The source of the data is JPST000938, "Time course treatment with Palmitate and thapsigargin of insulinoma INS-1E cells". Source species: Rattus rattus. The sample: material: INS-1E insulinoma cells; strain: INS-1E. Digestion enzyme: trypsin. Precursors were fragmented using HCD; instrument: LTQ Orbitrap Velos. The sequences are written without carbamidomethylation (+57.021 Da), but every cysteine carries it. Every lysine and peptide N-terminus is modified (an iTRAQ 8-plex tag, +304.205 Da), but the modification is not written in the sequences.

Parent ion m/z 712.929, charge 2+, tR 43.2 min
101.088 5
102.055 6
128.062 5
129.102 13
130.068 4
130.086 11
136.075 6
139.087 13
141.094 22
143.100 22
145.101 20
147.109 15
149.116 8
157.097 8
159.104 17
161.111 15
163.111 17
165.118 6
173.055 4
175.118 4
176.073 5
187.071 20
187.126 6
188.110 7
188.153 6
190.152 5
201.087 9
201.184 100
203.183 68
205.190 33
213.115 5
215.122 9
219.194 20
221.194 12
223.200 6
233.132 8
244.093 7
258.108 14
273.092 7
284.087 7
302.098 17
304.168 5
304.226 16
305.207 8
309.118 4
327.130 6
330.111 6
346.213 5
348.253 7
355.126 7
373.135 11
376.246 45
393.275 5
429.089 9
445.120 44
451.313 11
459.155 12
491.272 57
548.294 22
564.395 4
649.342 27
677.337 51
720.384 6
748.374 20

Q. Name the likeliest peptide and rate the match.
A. ADGEAILK (0.99)

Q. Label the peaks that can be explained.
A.
| m/z | ion |
|---|---|
| 451.313 | y1 |
| 564.395 | y2 |
| 376.246 | b1 |
| 491.272 | b2 |
| 548.294 | b3 |
| 677.337 | b4 |
| 748.374 | b5 |
| 348.253 | a1 |
| 649.342 | a4 |
| 720.384 | a5 |
| 258.108 | GEA internal |
| 284.087 | DGE-H2O internal |
| 302.098 | DGE internal |
| 373.135 | DGEA internal |
| 102.055 | imm. E |
| 305.207 | tag ion |

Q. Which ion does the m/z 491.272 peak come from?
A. The m/z 491.272 peak is b2, meaning the first 2 residues (AD), charge 1+.

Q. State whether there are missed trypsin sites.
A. Missed sites: 0.

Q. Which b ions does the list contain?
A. b1, b2, b3, b4 and b5.